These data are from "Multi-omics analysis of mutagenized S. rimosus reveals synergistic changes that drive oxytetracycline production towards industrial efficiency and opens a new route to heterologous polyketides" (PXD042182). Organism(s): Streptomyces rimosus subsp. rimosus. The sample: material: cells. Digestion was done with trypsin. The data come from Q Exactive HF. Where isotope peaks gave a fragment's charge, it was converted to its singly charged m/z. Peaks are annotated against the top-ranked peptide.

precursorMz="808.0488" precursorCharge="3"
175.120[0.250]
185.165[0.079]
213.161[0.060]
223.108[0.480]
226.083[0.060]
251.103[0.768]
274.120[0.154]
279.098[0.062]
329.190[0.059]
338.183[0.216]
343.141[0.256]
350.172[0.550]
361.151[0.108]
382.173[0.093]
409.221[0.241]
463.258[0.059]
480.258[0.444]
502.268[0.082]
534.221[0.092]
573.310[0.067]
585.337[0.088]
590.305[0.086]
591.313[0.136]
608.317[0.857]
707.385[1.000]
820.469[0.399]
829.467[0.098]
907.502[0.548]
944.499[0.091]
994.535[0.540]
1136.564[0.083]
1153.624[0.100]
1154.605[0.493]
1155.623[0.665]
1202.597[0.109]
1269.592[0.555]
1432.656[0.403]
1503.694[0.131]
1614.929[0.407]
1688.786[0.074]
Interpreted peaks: 175.120 is y1 +R | 338.183 is y2 +Y | 409.221 is y3 +A | 480.258 is y4 +A | 608.317 is y5 +Q | 707.385 is y6 +V | 820.469 is y7 +L | 907.502 is y8 +S | 994.535 is y9 +S | 1269.592 is y11 +DC[Carbamidomethyl] | 1432.656 is y12 +Y | 1503.694 is y13 +A | 251.103 is b2 +SY | 350.172 is b3 +V | 463.258 is b4 +L | 591.313 is b6 +GA | 1136.564 is y10-H2O | 502.268 is b5-H2O | 573.310 is b6-H2O | 223.108 is a2 | 185.165 is int(VL-CO) | 213.161 is int(VL) | 279.098 is int(YD) | 534.221 is int(PSAYD)
Possible peptides:
#1 SYVLGASGPSAYDC[Carbamidomethyl]SSLVQAAYR (prob. 0.99)
PTMs: carbamidomethylation on C14
Formula: C105H160N28O36S
Share of listed intensity explained: 73%
Backbone bonds with an ion: 16 of 22
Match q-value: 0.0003
Protein match: Endopeptidase (SRIMR7_21915, A0ABY3Z3W2)
Neutral mass: 2421.125 Da
Order not fixed by the main ion series: S1-Y2, G5-A6, S7-S10, D13-C14